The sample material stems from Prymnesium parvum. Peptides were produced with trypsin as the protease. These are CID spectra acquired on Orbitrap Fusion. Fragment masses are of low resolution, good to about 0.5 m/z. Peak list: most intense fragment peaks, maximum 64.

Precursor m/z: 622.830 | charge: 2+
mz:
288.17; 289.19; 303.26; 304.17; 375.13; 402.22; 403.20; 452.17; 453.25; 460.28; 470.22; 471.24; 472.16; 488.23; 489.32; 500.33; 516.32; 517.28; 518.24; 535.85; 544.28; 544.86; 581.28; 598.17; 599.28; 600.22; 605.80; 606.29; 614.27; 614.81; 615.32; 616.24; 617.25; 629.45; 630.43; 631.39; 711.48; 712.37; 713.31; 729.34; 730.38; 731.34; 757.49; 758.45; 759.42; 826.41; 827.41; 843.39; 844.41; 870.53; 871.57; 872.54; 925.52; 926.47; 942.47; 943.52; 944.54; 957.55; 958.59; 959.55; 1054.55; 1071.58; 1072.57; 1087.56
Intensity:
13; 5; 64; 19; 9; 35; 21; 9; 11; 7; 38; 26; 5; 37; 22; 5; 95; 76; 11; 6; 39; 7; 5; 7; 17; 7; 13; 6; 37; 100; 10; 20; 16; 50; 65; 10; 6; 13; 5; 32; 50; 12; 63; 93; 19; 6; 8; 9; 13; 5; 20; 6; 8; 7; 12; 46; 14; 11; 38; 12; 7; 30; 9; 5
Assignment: SAESLQLNVQR
Assignment confidence: 99%
Elemental formula: C51H89N17O19
Bonds covered: 8 of 10
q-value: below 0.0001
Protein: 60S ribosomal protein L13 (AB1Y20_017154, A0AB34IBJ8)
Position in protein: 106-116
Protein's organism: Prymnesium parvum
Order taken from the database: S1-A2, Q10-R11
Marked peaks:
614.81	precursor-NH3^2+
516.32	y4
303.26	y2
757.49	y6
629.45	y5
544.28	y9^2+
470.22	b5-H2O
488.23	b5
402.22	y3
729.34	b7
616.24	b6
599.28	b6-NH3
712.37	b7-NH3
288.17	b3
942.47	b9
957.55	y8
375.13	b4
843.39	b8
925.52	b9-NH3
600.22	b6-NH3 iso1
598.17	b6-H2O
460.28	a5
826.41	b8-NH3
711.48	b7-H2O
713.31	b7-NH3 iso1
870.53	y7